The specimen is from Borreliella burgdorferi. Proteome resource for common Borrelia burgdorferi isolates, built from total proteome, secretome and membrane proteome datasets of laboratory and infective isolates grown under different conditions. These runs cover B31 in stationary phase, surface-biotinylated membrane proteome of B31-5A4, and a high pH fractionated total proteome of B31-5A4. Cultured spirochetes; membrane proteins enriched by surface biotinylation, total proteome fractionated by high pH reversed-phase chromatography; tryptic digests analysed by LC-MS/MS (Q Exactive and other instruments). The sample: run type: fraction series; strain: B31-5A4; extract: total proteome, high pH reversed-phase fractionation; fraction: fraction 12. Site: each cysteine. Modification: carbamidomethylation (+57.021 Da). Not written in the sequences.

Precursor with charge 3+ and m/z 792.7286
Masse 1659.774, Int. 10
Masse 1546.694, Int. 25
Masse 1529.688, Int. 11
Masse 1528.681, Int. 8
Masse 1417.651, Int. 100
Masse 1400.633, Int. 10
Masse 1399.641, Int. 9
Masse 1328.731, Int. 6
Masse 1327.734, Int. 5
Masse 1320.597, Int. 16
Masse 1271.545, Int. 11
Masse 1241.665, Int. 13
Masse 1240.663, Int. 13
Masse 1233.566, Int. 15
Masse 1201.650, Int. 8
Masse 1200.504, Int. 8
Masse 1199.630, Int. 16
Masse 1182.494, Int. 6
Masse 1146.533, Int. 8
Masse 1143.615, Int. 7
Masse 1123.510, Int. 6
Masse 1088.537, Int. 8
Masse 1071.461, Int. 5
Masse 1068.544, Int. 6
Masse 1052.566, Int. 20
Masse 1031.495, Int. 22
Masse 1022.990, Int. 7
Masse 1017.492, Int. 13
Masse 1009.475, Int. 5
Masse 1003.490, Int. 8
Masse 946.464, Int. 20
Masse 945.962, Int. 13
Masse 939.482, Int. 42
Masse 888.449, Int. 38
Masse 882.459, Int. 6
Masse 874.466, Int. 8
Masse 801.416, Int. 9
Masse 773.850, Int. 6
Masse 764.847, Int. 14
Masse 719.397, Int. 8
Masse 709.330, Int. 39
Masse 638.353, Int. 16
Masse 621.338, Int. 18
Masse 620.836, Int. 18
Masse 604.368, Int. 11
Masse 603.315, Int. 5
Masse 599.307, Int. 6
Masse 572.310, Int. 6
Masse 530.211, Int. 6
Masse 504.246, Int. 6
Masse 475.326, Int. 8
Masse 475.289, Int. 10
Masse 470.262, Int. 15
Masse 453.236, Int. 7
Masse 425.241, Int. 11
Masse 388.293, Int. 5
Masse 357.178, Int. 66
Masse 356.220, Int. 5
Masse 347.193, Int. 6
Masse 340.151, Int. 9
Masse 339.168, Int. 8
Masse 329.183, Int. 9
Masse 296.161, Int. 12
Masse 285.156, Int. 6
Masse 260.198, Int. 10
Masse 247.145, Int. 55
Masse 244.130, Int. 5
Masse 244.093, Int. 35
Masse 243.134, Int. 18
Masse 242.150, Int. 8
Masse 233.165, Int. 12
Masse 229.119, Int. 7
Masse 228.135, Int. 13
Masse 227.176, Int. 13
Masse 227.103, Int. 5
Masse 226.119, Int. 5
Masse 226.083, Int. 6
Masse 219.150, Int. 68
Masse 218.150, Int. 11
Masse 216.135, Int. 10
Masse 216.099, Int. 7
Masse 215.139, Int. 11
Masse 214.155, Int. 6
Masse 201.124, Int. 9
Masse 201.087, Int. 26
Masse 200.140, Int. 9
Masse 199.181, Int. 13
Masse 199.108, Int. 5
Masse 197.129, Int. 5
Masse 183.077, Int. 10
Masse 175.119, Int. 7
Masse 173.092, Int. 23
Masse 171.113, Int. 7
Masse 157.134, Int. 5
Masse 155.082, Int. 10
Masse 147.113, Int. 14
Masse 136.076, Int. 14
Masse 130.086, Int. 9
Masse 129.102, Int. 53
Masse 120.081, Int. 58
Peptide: VFINELIEPSSEESYYKEAK with an M+1 precursor
How sure: very likely, 90%
Intensity explained: 66% | Cleavages seen: 16 of 19 | Neutral mass: 2375.164 Da (M+1 peak) | Residues whose order the peaks leave open: V1-F2, I3-E5
Explained peaks:
  120.081 F immonium
  129.102 y1-H2O
  130.086 y1-NH3
  136.076 Y immonium
  147.113 y1
  173.092 internal EA-CO
  183.077 internal EA-H2O
  199.108 internal EP-CO
  199.181 internal LI-CO
  200.140 y2-H2O
  201.087 internal EA
  201.124 y2-NH3
  215.139 internal EL-CO
  216.099 internal NE-CO
  218.150 y2
  219.150 a2
  226.083 internal NE-H2O
  227.103 internal EP
  227.176 internal LI
  228.135 internal IN
  243.134 internal EL
  244.093 internal NE
  247.145 b2
  329.183 y3-H2O
  339.168 internal INE-H2O
  347.193 y3
  356.220 internal ELI
  357.178 internal INE
  470.262 internal INEL
  475.289 y4
  504.246 internal FINE
  530.211 internal PSSEE
  603.315 b5
  638.353 y5
  709.330 y12^2+
  764.847 y13-H2O^2+
  773.850 y13^2+
  801.416 y6
  888.449 y7
  1017.492 y8
  1146.533 y9
  1233.566 y10
  1320.597 y11
  1399.641 y12-H2O
  1400.633 y12-NH3
  1417.651 y12
  1528.681 y13-H2O
  1529.688 y13-H2O M+1
  1546.694 y13
  1659.774 y14